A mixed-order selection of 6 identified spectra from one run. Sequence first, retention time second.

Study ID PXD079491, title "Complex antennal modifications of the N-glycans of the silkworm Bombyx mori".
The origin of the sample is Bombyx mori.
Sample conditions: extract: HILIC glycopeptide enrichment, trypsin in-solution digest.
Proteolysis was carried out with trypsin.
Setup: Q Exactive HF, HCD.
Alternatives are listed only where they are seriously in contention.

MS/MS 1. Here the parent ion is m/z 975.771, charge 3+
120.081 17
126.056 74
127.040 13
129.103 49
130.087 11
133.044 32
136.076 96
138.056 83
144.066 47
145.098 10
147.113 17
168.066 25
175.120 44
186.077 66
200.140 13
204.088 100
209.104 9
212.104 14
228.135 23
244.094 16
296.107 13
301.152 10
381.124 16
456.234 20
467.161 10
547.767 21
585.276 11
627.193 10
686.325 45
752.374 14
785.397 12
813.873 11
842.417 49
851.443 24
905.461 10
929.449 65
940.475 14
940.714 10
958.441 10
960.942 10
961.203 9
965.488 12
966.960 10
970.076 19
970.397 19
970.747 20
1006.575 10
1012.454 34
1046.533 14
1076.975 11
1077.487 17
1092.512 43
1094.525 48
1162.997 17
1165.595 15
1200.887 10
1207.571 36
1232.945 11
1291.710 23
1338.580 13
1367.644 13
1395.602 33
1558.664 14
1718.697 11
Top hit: ATGAVSHQVNEIC(cam)YGMDYSGVTESGHR (firm)
Explained peaks:
120.081 17 ?
126.056 74 ?
127.040 13 ?
129.103 49 ?
130.087 11 ?
133.044 32 C(cam) immonium
136.076 96 Y immonium
138.056 83 ?
144.066 47 ?
145.098 10 a2
147.113 17 ?
168.066 25 ?
175.120 44 y1
186.077 66 ?
200.140 13 int(QV-CO)
204.088 100 ?
209.104 9 ?
212.104 14 b3-H2O
228.135 23 int(QV)
244.094 16 int(NE)
296.107 13 ?
301.152 10 b4
381.124 16 int(C(cam)YG)
456.234 20 y4
467.161 10 int(YGMD)
547.767 21 b11^2
585.276 11 y5
627.193 10 ?
686.325 45 y6
752.374 14 b8
785.397 12 y7
813.873 11 ?
842.417 49 y8
851.443 24 b9
905.461 10 ?
929.449 65 y9
940.475 14 ?
940.714 10 ?
958.441 10 ?
960.942 10 ?
961.203 9 ?
965.488 12 b10
966.960 10 ?
970.076 19 ?
970.397 19 ?
970.747 20 ?
1006.575 10 ?
1012.454 34 ?
1046.533 14 ?
1076.975 11 ?
1077.487 17 ?
1092.512 43 y10
1094.525 48 b11
1162.997 17 ?
1165.595 15 ?
1200.887 10 ?
1207.571 36 ?
1232.945 11 ?
1291.710 23 ?
1338.580 13 y12
1367.644 13 b13
1395.602 33 y13
1558.664 14 y14
1718.697 11 y15
Elution time: 105.1 minutes

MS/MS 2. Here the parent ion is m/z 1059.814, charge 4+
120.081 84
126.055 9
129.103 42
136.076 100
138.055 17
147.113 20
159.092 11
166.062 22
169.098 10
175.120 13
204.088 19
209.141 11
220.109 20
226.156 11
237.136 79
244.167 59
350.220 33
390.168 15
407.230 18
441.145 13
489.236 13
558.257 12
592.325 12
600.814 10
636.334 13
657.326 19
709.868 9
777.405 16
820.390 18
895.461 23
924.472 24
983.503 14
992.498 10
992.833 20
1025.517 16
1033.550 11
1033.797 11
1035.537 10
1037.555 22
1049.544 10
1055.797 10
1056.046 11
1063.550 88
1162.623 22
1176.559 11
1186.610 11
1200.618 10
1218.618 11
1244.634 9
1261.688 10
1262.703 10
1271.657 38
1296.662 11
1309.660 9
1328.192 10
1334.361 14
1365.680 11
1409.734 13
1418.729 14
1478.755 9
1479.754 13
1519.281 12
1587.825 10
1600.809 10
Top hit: VHLNQGQFLYAFYIAVIQRPDC(cam)HGFVVPAPYEVYPK (firm)
Explained peaks:
120.081 84 F immonium
126.055 9 ?
129.103 42 y1-H2O
136.076 100 Y immonium
138.055 17 ?
147.113 20 y1
159.092 11 ?
166.062 22 ?
169.098 10 int(PA)
175.120 13 ?
204.088 19 ?
209.141 11 a2
220.109 20 ?
226.156 11 y2-H2O
237.136 79 b2
244.167 59 y2
350.220 33 b3
390.168 15 int(PYE)
407.230 18 y3
441.145 13 ?
489.236 13 int(PYEV)
558.257 12 int(PAPYE)
592.325 12 b5
600.814 10 b10^2
636.334 13 b11^2
657.326 19 int(PAPYEV)
709.868 9 b12^2
777.405 16 b7
820.390 18 ?
895.461 23 y7
924.472 24 b8
983.503 14 ?
992.498 10 b25^3
992.833 20 b25^3 isotope
1025.517 16 b26^3
1033.550 11 ?
1033.797 11 ?
1035.537 10 ?
1037.555 22 b9
1049.544 10 ?
1055.797 10 ?
1056.046 11 ?
1063.550 88 y9
1162.623 22 y10
1176.559 11 ?
1186.610 11 y20^2
1200.618 10 b10
1218.618 11 ?
1244.634 9 ?
1261.688 10 y11
1262.703 10 ?
1271.657 38 b11
1296.662 11 ?
1309.660 9 ?
1328.192 10 y23^2
1334.361 14 ?
1365.680 11 ?
1409.734 13 y24^2
1418.729 14 b12
1478.755 9 ?
1479.754 13 ?
1519.281 12 ?
1587.825 10 ?
1600.809 10 ?
Elution time: 214.2 minutes

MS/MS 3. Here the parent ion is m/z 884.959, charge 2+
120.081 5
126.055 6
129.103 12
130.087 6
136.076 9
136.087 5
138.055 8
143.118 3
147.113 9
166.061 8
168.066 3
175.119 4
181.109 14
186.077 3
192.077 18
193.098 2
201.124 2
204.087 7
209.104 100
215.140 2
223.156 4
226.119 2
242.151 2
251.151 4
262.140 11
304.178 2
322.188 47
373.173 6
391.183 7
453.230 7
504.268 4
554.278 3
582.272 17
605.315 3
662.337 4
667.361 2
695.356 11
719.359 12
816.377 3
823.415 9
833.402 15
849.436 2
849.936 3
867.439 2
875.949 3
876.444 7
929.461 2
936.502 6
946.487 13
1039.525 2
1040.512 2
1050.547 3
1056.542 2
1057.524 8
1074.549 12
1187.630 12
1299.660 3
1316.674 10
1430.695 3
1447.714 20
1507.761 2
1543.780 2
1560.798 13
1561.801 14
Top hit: AHIMEIQLNGGTIEDK (firm)
Explained peaks:
120.081 5 ?
126.055 6 ?
129.103 12 y1-H2O
130.087 6 y1-NH3
136.076 9 ?
136.087 5 ?
138.055 8 ?
143.118 3 ?
147.113 9 y1
166.061 8 ?
168.066 3 ?
175.119 4 ?
181.109 14 a2
186.077 3 ?
192.077 18 ?
193.098 2 ?
201.124 2 ?
204.087 7 ?
209.104 100 b2
215.140 2 int(TI)
223.156 4 int(HI-CO)
226.119 2 ?
242.151 2 int(IQ)
251.151 4 int(HI)
262.140 11 y2
304.178 2 b3-H2O
322.188 47 b3
373.173 6 y3-H2O
391.183 7 y3
453.230 7 b4
504.268 4 y4
554.278 3 a5
582.272 17 b5
605.315 3 y5
662.337 4 y6
667.361 2 a6
695.356 11 b6
719.359 12 y7
816.377 3 y8-NH3
823.415 9 b7
833.402 15 y8
849.436 2 y15^2
849.936 3 y15^2 isotope
867.439 2 ?
875.949 3 parent-H2O^2
876.444 7 parent-NH3^2
929.461 2 y9-NH3
936.502 6 b8
946.487 13 y9
1039.525 2 ?
1040.512 2 ?
1050.547 3 b9
1056.542 2 y10-H2O
1057.524 8 y10-NH3
1074.549 12 y10
1187.630 12 y11
1299.660 3 ?
1316.674 10 y12
1430.695 3 y13-NH3
1447.714 20 y13
1507.761 2 b14
1543.780 2 y14-NH3
1560.798 13 y14
1561.801 14 y14 isotope
Elution time: 115.1 minutes

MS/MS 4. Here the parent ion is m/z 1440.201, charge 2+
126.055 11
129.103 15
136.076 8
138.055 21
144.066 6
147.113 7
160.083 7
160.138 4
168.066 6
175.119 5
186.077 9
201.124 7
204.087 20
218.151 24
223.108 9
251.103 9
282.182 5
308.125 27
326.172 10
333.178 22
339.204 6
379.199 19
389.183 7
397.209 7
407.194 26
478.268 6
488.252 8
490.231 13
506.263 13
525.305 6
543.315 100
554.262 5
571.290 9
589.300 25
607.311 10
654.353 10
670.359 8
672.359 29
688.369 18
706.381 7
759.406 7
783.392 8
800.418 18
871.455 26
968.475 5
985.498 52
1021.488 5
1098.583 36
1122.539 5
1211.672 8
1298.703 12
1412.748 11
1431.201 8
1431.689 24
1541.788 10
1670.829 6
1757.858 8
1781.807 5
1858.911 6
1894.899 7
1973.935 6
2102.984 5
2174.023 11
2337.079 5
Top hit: SYGVVTVAEDTSEENSIINAQEPIDAK (firm)
Explained peaks:
126.055 11 ?
129.103 15 y1-H2O
136.076 8 Y immonium
138.055 21 ?
144.066 6 ?
147.113 7 y1
160.083 7 ?
160.138 4 ?
168.066 6 ?
175.119 5 ?
186.077 9 ?
201.124 7 y2-NH3
204.087 20 ?
218.151 24 y2
223.108 9 a2
251.103 9 b2
282.182 5 ?
308.125 27 b3
326.172 10 int(PID)
333.178 22 y3
339.204 6 ?
379.199 19 a4
389.183 7 b4-H2O
397.209 7 int(PIDA)
407.194 26 b4
478.268 6 a5
488.252 8 b5-H2O
490.231 13 ?
506.263 13 b5
525.305 6 y5-H2O
543.315 100 y5
554.262 5 ?
571.290 9 ?
589.300 25 b6-H2O
607.311 10 b6
654.353 10 y6-H2O
670.359 8 ?
672.359 29 y6
688.369 18 b7-H2O
706.381 7 b7
759.406 7 b8-H2O
783.392 8 y7-NH3
800.418 18 y7
871.455 26 y8
968.475 5 y9-NH3
985.498 52 y9
1021.488 5 b10
1098.583 36 y10
1122.539 5 b11
1211.672 8 y11
1298.703 12 y12
1412.748 11 y13
1431.201 8 parent-H2O^2
1431.689 24 parent-NH3^2
1541.788 10 y14
1670.829 6 y15
1757.858 8 y16
1781.807 5 b17
1858.911 6 y17
1894.899 7 b18
1973.935 6 y18
2102.984 5 y19
2174.023 11 y20
2337.079 5 b22
Elution time: 136.2 minutes

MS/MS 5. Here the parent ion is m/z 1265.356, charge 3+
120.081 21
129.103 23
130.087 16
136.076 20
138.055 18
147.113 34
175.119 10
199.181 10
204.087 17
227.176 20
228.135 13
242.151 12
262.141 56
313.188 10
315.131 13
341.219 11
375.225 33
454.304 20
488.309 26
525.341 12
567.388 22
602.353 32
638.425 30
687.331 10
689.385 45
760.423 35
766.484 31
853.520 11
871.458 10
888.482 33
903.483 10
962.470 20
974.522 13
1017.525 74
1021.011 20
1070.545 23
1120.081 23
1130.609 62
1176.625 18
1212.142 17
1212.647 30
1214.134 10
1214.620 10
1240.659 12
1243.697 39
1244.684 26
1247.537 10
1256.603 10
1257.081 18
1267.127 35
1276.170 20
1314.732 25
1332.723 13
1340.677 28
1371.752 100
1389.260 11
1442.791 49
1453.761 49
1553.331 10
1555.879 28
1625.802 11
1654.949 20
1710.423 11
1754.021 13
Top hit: LLVQLAQSQDDEIGDGTTGVVVLAGALLEQASNLLDK (firm)
Explained peaks:
120.081 21 ?
129.103 23 y1-H2O
130.087 16 y1-NH3
136.076 20 ?
138.055 18 ?
147.113 34 y1
175.119 10 ?
199.181 10 a2
204.087 17 ?
227.176 20 b2
228.135 13 int(VQ)
242.151 12 int(QL)
262.141 56 y2
313.188 10 int(QLA)
315.131 13 ?
341.219 11 int(LVQ)
375.225 33 y3
454.304 20 b4
488.309 26 y4
525.341 12 ?
567.388 22 b5
602.353 32 y5
638.425 30 b6
687.331 10 ?
689.385 45 y6
760.423 35 y7
766.484 31 b7
853.520 11 b8
871.458 10 y8-NH3
888.482 33 y8
903.483 10 ?
962.470 20 ?
974.522 13 ?
1017.525 74 y9
1021.011 20 ?
1070.545 23 ?
1120.081 23 ?
1130.609 62 y10
1176.625 18 ?
1212.142 17 ?
1212.647 30 ?
1214.134 10 ?
1214.620 10 ?
1240.659 12 ?
1243.697 39 y11
1244.684 26 ?
1247.537 10 ?
1256.603 10 ?
1257.081 18 ?
1267.127 35 ?
1276.170 20 ?
1314.732 25 y12
1332.723 13 ?
1340.677 28 b12
1371.752 100 y13
1389.260 11 ?
1442.791 49 y14
1453.761 49 b13
1553.331 10 ?
1555.879 28 y15
1625.802 11 b15
1654.949 20 y16
1710.423 11 ?
1754.021 13 y17
Elution time: 220.6 minutes

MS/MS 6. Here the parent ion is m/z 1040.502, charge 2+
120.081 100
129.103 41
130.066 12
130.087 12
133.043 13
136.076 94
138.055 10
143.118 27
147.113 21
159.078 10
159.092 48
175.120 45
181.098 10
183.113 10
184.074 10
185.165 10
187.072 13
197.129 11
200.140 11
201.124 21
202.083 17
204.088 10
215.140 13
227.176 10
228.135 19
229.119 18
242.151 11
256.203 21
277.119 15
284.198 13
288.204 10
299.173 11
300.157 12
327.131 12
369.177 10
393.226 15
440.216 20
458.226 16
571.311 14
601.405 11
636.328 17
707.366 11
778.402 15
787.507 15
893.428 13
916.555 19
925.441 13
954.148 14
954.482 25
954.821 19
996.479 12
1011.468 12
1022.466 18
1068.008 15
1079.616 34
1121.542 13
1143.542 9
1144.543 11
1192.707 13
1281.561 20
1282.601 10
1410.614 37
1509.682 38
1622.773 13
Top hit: DALSAIVEC(cam)VEDAAGWFAR (firm)
Explained peaks:
120.081 100 F immonium
129.103 41 ?
130.066 12 ?
130.087 12 ?
133.043 13 C(cam) immonium
136.076 94 ?
138.055 10 ?
143.118 27 ?
147.113 21 ?
159.078 10 a2
159.092 48 W immonium
175.120 45 y1
181.098 10 ?
183.113 10 int(LS-H2O)
184.074 10 ?
185.165 10 ?
187.072 13 b2
197.129 11 ?
200.140 11 ?
201.124 21 int(LS)
202.083 17 ?
204.088 10 ?
215.140 13 ?
227.176 10 ?
228.135 19 ?
229.119 18 int(VE)
242.151 11 ?
256.203 21 ?
277.119 15 ?
284.198 13 int(AIV)
288.204 10 ?
299.173 11 ?
300.157 12 b3
327.131 12 ?
369.177 10 b4-H2O
393.226 15 y3
440.216 20 b5-H2O
458.226 16 b5
571.311 14 b6
601.405 11 ?
636.328 17 y5
707.366 11 y6
778.402 15 y7
787.507 15 ?
893.428 13 y8
916.555 19 ?
925.441 13 ?
954.148 14 ?
954.482 25 ?
954.821 19 ?
996.479 12 ?
1011.468 12 ?
1022.466 18 y9
1068.008 15 ?
1079.616 34 ?
1121.542 13 y10
1143.542 9 ?
1144.543 11 ?
1192.707 13 ?
1281.561 20 y11
1282.601 10 ?
1410.614 37 y12
1509.682 38 y13
1622.773 13 y14
Elution time: 220.6 minutes